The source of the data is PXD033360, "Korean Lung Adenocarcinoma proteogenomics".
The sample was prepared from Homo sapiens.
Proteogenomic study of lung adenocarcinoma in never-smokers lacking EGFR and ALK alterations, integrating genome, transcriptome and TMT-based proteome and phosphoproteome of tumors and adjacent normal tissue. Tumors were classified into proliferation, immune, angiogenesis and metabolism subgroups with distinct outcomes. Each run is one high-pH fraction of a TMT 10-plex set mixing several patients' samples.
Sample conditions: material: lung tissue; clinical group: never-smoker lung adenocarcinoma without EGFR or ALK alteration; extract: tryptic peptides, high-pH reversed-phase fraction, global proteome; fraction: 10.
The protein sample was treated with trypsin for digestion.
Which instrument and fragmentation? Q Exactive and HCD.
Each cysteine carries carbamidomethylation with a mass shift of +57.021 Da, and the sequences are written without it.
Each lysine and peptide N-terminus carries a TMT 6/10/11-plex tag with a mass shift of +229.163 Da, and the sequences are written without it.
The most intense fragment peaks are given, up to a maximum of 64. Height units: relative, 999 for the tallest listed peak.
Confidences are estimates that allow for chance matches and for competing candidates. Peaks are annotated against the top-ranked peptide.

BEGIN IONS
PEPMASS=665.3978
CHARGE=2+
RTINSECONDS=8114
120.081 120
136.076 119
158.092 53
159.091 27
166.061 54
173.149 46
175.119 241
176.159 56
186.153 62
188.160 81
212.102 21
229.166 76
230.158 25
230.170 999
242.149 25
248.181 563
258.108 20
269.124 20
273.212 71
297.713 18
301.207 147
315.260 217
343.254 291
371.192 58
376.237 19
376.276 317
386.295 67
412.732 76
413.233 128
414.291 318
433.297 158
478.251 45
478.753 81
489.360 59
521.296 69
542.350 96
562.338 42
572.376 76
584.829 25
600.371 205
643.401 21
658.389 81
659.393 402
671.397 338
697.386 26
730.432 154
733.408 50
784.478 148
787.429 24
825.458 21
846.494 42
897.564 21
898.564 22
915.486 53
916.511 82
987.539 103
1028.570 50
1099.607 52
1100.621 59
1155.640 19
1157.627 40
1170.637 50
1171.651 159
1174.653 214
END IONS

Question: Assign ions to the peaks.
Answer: 376.28 -> y(1), 433.30 -> y(2), 562.34 -> y(3), 659.39 -> y(4), 730.43 -> y(5), 916.51 -> y(6), 987.54 -> y(7), 343.25 -> b(1), 414.29 -> b(2), 600.37 -> b(3), 315.26 -> a(1), 386.30 -> a(2), 572.38 -> a(3), 159.09 -> immonium W, 230.17 -> cleaved tag

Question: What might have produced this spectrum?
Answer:
1) IAWAPEGK	99%

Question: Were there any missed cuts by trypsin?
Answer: None present.

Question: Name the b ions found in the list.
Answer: b1, b2 and b3.